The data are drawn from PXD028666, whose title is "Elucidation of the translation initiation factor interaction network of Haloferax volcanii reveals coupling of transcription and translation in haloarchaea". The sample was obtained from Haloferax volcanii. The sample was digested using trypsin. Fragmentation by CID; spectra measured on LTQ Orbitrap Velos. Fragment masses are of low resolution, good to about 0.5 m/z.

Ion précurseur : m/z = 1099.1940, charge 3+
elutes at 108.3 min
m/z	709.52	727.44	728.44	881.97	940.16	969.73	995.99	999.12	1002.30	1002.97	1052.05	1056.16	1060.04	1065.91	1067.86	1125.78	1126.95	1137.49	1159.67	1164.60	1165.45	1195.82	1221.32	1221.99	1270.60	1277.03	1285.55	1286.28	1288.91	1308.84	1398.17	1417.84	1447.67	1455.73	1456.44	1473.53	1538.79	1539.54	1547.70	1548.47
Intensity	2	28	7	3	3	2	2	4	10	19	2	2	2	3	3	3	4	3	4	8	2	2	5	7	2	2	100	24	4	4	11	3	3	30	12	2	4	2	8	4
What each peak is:
727.44 → y7
969.73 → y9 +NQ
1125.78 → y10 +R
1288.91 → y11 +Y
1417.84 → y12 +E
940.16 → b19(2+)
1221.32 → b23(2+)
1285.55 → b24(2+) +Q
1398.17 → b26(2+) +PQ
1002.97 → b28(3+) +DP
728.44 → y7 isotope
Peptide: DLGGTVHSVDEVVAGETLVEYRNQPQDPSPS
Confidence: high, 90%
Formula: C140H219N39O53 | Calculated monoisotopic mass: 3294.5640 Da | Intensity explained: 53% | Backbone bonds with an ion: 8 of 30 | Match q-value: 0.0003 | Protein: DUF211 domain-containing protein (FQA18_07435, A0A558GBX7) | Precursor neutral mass: 3294.560 Da